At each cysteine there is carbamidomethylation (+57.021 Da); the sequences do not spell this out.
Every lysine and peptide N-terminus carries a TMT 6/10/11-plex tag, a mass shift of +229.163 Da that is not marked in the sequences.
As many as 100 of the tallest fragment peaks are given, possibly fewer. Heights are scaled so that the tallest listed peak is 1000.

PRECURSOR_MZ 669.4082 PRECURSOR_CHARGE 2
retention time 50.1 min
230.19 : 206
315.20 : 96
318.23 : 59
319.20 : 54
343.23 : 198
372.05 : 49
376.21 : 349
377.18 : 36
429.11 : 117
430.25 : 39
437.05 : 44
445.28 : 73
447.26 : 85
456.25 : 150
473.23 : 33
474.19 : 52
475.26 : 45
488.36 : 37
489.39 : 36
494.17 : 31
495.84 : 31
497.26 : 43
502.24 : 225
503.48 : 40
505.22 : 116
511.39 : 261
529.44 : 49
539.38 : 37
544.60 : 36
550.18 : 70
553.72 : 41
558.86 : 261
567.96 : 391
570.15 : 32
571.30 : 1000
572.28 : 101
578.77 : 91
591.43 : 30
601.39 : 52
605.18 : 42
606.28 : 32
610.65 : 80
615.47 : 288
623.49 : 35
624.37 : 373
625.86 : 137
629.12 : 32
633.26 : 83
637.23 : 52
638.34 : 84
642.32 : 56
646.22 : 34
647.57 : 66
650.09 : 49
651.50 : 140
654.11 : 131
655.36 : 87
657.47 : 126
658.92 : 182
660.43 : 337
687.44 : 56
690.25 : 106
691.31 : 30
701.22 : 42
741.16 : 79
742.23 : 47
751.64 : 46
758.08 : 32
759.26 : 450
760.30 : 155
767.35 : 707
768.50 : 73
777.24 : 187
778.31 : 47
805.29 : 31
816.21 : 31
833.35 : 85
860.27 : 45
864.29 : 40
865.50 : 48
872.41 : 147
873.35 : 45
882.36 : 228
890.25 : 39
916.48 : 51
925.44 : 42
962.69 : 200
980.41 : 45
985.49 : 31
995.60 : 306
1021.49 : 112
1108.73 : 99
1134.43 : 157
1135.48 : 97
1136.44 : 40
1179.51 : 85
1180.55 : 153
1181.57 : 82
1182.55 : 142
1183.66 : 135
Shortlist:
* LLDVYEK - 85%
Elemental formula: C57[13C]8H106N10[15N]2O17; Monoisotopic mass: 1336.8008 Da; Precursor mass error: +0.8 ppm; Precursor neutral mass: 1336.802 Da
Matched peaks:
  571.30 b3+
  767.35 y4+
  376.21 y1+
  660.43 precursor-H2O++
  995.60 y6+
  882.36 y5+
  343.23 b1+
  456.25 b2+
  505.22 y2+
  572.28 b3+ M+1
  315.20 a1+
  833.35 b5+
  768.50 y4+ M+1
  377.18 y1+ M+1

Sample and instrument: The origin of the sample is Homo sapiens. Conditions of this sample: material: cells (streptavidin-enriched proximity-labeled proteins); genotype: doxycycline-inducible AT1R-APEX overexpression; extract: biotin-streptavidin enrichment; method: TMT multiplexed labeling, Orbitrap. Cleavage enzyme: trypsin. Precursor fragmentation: CID. The fragment scans are low resolution (about ±0.5 m/z).